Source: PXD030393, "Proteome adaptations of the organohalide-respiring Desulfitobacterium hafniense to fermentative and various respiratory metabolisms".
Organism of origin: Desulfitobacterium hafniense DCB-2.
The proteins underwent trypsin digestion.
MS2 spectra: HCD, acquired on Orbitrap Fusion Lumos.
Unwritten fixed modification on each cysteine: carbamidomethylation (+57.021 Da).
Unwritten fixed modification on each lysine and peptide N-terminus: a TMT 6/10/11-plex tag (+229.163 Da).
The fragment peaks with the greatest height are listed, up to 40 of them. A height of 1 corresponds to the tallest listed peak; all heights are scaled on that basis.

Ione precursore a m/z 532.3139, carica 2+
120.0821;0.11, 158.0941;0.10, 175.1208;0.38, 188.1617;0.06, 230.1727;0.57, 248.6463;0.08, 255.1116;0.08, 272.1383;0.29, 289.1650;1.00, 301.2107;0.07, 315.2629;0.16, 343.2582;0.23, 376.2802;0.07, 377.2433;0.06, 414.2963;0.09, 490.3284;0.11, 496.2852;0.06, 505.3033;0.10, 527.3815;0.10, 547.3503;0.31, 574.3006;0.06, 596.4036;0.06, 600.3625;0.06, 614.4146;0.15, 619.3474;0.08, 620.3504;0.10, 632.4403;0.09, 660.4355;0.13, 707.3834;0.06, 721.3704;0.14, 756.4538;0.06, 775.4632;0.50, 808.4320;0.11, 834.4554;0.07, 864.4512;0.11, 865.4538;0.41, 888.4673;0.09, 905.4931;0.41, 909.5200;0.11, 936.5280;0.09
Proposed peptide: LFGLDNR - very strong
Molecular formula: C45[13C]4H79N12[15N]O13 | Intensity explained: 60% | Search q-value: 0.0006 | Order not fixed by the main ion series: none
Matched peaks:
y1 +R: 175.12
y2 +N: 289.17
y5 +GLD: 574.30
y6 +F: 721.37
b1 +L: 343.26
b2 +F: 490.33
b3 +G: 547.35
b4 +L: 660.44
b5 +D: 775.46
y1-NH3: 158.09
y2-NH3: 272.14
a1: 315.26
a4: 632.44
immonium F: 120.08
cleaved tag: 230.17